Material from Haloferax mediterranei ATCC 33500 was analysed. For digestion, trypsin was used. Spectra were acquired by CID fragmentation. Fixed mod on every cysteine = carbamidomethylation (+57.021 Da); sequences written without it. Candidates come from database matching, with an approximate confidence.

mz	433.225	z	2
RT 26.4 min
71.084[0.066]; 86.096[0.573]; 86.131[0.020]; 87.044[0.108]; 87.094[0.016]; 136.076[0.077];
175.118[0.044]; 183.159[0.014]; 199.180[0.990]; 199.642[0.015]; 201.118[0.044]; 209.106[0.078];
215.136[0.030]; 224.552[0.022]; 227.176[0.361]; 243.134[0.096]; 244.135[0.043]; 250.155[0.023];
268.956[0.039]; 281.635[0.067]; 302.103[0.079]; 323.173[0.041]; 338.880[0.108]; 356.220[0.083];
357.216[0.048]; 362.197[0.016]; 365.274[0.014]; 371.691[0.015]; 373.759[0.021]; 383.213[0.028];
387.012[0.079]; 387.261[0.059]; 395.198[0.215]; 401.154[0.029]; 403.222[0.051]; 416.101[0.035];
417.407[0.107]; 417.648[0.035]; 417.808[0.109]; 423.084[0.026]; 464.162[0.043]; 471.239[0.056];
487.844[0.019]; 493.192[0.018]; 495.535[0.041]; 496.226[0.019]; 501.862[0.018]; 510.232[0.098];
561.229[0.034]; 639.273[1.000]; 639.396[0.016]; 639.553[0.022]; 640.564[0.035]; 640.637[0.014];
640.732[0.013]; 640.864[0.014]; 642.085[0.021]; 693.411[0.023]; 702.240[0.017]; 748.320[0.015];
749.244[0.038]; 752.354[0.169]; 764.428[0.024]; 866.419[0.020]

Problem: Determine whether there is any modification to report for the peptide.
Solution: The answer is no.

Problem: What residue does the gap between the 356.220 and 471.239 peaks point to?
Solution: Gap: 115.019 | Match: aspartate (D) | Residue mass: 115.027

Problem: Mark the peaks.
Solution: y1 = 175.12, y3 = 395.20, y4 = 510.23, y5 = 639.27, y6 = 752.35, b2 = 227.18, b3 = 356.22, b4 = 471.24, a2 = 199.18, int IE-CO = 215.14, int IE = 243.13, L/I immonium = 86.10, Y immonium = 136.08

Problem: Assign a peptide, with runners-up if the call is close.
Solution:
#1 LIEDGYR	98%